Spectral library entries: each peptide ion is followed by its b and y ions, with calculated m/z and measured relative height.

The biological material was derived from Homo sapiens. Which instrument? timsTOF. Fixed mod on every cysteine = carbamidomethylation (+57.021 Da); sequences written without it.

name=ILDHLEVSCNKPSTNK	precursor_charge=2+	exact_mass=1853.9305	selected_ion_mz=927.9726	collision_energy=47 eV
ProductMz | height | ion
----- | ----- | -----
479.261 | 56 | b4+
546.288 | 100 | y5+
721.388 | 56 | b6+
820.456 | 45 | b7+
1035.489 | 22 | y9+
$$$$

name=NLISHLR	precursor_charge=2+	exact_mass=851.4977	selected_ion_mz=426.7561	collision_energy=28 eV
ProductMz | height | ion
----- | ----- | -----
228.134 | 44 | b2+
425.262 | 24 | y3+
512.294 | 100 | y4+
565.309 | 29 | b5+
625.378 | 73 | y5+
738.462 | 16 | y6+
$$$$

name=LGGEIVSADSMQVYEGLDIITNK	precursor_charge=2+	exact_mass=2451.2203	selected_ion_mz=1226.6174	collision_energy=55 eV
ProductMz | height | ion
----- | ----- | -----
357.177 | 100 | b4+
362.203 | 32 | y3+
470.261 | 94 | b5+
727.398 | 49 | b8+
1165.610 | 81 | y10+
$$$$

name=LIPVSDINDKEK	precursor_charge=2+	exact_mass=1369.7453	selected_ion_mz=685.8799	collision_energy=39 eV
ProductMz | height | ion
----- | ----- | -----
227.175 | 21 | b2+
276.155 | 12 | y2+
404.250 | 16 | y3+
519.277 | 38 | y4+
625.356 | 19 | b6+
633.320 | 35 | y5+
746.404 | 32 | y6+
861.431 | 7 | y7+
948.463 | 100 | y8+
1047.532 | 46 | y9+
1144.584 | 57 | y10+
$$$$

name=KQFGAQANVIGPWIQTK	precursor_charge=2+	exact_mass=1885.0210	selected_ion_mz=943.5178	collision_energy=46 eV
ProductMz | height | ion
----- | ----- | -----
376.219 | 73 | y3+
404.229 | 41 | b3+
489.303 | 11 | y4+
532.288 | 100 | b5+
660.346 | 45 | b6+
731.383 | 39 | b7+
772.435 | 43 | y6+
829.457 | 55 | y7+
845.426 | 51 | b8+
942.541 | 26 | y8+
944.495 | 51 | b9+
1041.609 | 38 | y9+
1057.579 | 60 | b10+
1155.652 | 81 | y10+
1354.748 | 25 | y12+
1482.806 | 26 | y14+
$$$$

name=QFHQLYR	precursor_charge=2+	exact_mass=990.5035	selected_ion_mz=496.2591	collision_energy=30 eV
ProductMz | height | ion
----- | ----- | -----
338.182 | 13 | y2+
413.193 | 51 | b3+
451.266 | 20 | y3+
579.325 | 100 | y4+
654.336 | 4 | b5+
716.384 | 24 | y5+
863.452 | 28 | y6+
$$$$

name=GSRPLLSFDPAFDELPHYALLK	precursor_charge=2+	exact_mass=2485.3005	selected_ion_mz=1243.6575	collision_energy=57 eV
ProductMz | height | ion
----- | ----- | -----
444.318 | 100 | y4+
607.381 | 71 | y5+
744.440 | 73 | y6+
841.493 | 58 | y7+
954.577 | 76 | y8+
973.510 | 39 | b9+
1345.715 | 47 | y11+
$$$$

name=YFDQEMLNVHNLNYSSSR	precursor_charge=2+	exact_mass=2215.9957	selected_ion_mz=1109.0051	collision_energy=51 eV
ProductMz | height | ion
----- | ----- | -----
436.215 | 30 | y4+
599.278 | 53 | y5+
683.267 | 40 | b5+
713.321 | 83 | y6+
826.405 | 100 | y7+
927.392 | 72 | b7+
940.448 | 57 | y8+
1041.435 | 42 | b8+
1077.507 | 54 | y9+
1277.562 | 32 | b10+
1290.619 | 57 | y11+
1391.605 | 30 | b11+
$$$$

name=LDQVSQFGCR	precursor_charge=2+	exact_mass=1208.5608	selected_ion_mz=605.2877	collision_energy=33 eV
ProductMz | height | ion
----- | ----- | -----
357.177 | 56 | b3+
392.171 | 33 | y3+
456.245 | 75 | b4+
539.240 | 85 | y4+
754.330 | 100 | y6+
853.398 | 22 | y7+
981.457 | 26 | y8+
1096.484 | 75 | y9+
$$$$

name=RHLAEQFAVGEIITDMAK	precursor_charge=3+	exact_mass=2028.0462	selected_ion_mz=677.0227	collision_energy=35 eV
ProductMz | height | ion
----- | ----- | -----
304.169 | 39 | b5++
339.678 | 42 | y6++
349.190 | 27 | y3+
368.198 | 40 | b6++
407.251 | 31 | b3+
441.733 | 83 | b7++
464.217 | 23 | y4+
477.251 | 85 | b8++
478.288 | 38 | b4+
526.785 | 28 | b9++
555.296 | 40 | b10++
565.265 | 24 | y5+
607.331 | 67 | b5+
619.817 | 37 | b11++
678.349 | 47 | y6+
735.390 | 100 | b6+
791.433 | 52 | y7+
882.458 | 11 | b7+
920.476 | 18 | y8+
953.495 | 83 | b8+
977.497 | 24 | y9+
1052.564 | 34 | b9+
1076.566 | 38 | y10+
1109.585 | 10 | b10+
1147.603 | 26 | y11+
1238.628 | 22 | b11+
$$$$

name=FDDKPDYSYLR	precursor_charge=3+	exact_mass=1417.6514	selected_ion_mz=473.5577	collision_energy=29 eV
ProductMz | height | ion
----- | ----- | -----
451.266 | 33 | y3+
457.224 | 48 | y7++
506.225 | 44 | b4+
538.298 | 67 | y4+
636.299 | 5 | y10++
701.362 | 38 | y5+
816.389 | 30 | y6+
913.441 | 100 | y7+
1041.536 | 25 | y8+
$$$$

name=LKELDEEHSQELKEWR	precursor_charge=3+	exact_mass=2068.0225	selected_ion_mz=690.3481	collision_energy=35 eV
ProductMz | height | ion
----- | ----- | -----
361.198 | 37 | y2+
371.229 | 53 | b3+
490.241 | 34 | y3+
538.280 | 82 | y8++
599.340 | 68 | b5+
606.810 | 66 | y9++
618.336 | 89 | y4+
671.331 | 57 | y10++
735.852 | 68 | y11++
793.366 | 62 | y12++
849.908 | 100 | y13++
914.429 | 84 | y14++
978.477 | 54 | y15++
988.521 | 75 | y7+
1075.553 | 21 | y8+
1212.612 | 57 | y9+
$$$$

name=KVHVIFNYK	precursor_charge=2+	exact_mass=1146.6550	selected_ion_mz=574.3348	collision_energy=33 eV
ProductMz | height | ion
----- | ----- | -----
228.171 | 13 | b2+
310.176 | 34 | y2+
365.230 | 30 | b3+
424.219 | 25 | y3+
464.298 | 41 | b4+
571.287 | 65 | y4+
577.382 | 19 | b5+
684.372 | 100 | y5+
724.450 | 15 | b6+
783.440 | 52 | y6+
838.493 | 28 | b7+
920.499 | 51 | y7+
1001.557 | 9 | b8+
1019.567 | 11 | y8+
$$$$

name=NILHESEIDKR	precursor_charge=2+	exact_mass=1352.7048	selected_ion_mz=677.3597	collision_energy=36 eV
ProductMz | height | ion
----- | ----- | -----
303.214 | 100 | y2+
341.218 | 44 | b3+
478.277 | 40 | b4+
607.320 | 30 | b5+
660.367 | 12 | y5+
694.352 | 18 | b6+
747.400 | 38 | y6+
823.394 | 27 | b7+
876.442 | 57 | y7+
1013.501 | 22 | y8+
1051.505 | 22 | b9+
1126.585 | 12 | y9+
$$$$